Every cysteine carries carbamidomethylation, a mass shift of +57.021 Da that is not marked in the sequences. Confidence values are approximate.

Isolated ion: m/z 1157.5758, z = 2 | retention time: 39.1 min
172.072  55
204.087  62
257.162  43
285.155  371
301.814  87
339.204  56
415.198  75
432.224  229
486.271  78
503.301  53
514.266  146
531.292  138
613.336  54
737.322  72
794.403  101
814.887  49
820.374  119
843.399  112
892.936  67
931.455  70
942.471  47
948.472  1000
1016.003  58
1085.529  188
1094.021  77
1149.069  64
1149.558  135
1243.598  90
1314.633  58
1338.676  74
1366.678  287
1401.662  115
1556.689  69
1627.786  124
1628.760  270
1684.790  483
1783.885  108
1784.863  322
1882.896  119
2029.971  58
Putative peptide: NGLFVVGPESASAHPGPACYRK, 99%
PTMs: only the fixed ones
Formula: C102H156N30O30S
Monoisotopic mass: 2313.1324 Da
Explained intensity: 69%
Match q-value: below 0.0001
Source protein: 5-oxoprolinase (SMACR_03136, A0A8S8ZXX1)
Protein positions: 395-416
Measured neutral mass: 2313.137 Da
Order taken from the database: N1-G2, P8-E9, S12-A13, P15-G16, P17-K22
Assignments: 948.472 (y8); 1684.790 (y16); 285.155 (b3); 1366.678 (b14); 432.224 (b4); 1085.529 (y9); 514.266 (b5-NH3); 531.292 (b5); 1627.786 (y15); 1882.896 (y18); 1401.662 (y13); 794.403 (y6); 1243.598 (y11); 415.198 (b4-NH3); 1338.676 (a14); 931.455 (y8-NH3); 1149.069 (precursor-NH3++); 1314.633 (y12); 2029.971 (y19); 172.072 (b2); 613.336 (b6-NH3); 503.301 (a5); 257.162 (a3)

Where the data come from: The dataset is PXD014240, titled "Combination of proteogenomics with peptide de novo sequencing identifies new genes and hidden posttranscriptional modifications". Sample: Sordaria macrospora. The sample: strain: R19027 (wild type); genotype: wild type; genome: PRJNA391581; material: mycelium; time: 7 days; medium: BMM liquid medium; method: trypsin digestion, pH 8. Digestion enzyme: trypsin.